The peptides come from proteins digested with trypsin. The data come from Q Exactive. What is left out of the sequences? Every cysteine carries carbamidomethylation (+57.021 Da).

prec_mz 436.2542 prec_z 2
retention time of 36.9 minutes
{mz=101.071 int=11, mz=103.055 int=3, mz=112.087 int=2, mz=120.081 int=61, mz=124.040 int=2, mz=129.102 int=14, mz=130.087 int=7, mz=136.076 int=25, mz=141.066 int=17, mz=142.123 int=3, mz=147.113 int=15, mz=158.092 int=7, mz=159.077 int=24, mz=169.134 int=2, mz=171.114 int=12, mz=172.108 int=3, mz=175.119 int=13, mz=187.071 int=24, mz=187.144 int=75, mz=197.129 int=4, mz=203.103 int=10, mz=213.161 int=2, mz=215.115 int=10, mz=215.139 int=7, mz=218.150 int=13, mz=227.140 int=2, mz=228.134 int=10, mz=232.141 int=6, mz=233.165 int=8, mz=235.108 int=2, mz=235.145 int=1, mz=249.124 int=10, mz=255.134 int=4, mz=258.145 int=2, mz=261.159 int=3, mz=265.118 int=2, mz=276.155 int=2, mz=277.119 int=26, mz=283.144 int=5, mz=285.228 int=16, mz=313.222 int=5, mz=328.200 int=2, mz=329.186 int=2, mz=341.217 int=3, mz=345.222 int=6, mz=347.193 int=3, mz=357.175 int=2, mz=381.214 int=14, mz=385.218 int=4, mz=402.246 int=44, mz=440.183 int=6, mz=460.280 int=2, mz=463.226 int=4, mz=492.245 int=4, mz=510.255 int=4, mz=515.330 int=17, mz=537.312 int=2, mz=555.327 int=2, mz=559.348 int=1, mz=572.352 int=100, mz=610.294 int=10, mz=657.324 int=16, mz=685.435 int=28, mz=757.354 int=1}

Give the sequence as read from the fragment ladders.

From precursor m/z 436.2542 and charge 2+, the neutral mass comes to 870.494 Da.

Starting from water plus a proton (19.018), the y series reads from the C-terminus:
y1 175.119: +156.101 = R
y2 232.141: +57.022 = G
y3 345.222: +113.081 = L/I
y4 402.246: +57.024 = G
y5 515.330: +113.084 = L/I
y6 572.352: +57.022 = G
y7 685.435: +113.083 = L/I
Mass difference, last y ion to MH+: 186.07 = a gap, perhaps W, or A + D, or E + G

Reading from the N-terminal end, the b series starts at a proton (1.007):
b(n) 187.071: +186.064 = a gap, perhaps W, or A + D, or E + G
b(n) 357.175: +170.104 = a gap, perhaps A + V, or G + L/I

So far the sequence reads [gap 186.064]LGLGLGR, with masses in place of the unread parts. Any L could be I.

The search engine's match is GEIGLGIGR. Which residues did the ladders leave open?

Gap 186.064 -> GE (186.064)
Calculated mass 870.492 Da; observed 870.494 Da.

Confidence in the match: 0.99
Explained peaks:
* 112.087 = imm. R-NH3
* 158.092 = y1-NH3
* 159.077 = a2
* 175.119 = y1
* 187.071 = b2
* 215.115 = y2-NH3
* 228.134 = internal GLG
* 232.141 = y2
* 328.200 = y3-NH3
* 341.217 = internal IGLG
* 345.222 = y3
* 357.175 = b4
* 385.218 = y4-NH3
* 402.246 = y4
* 515.330 = y5
* 555.327 = y6-NH3
* 572.352 = y6
* 685.435 = y7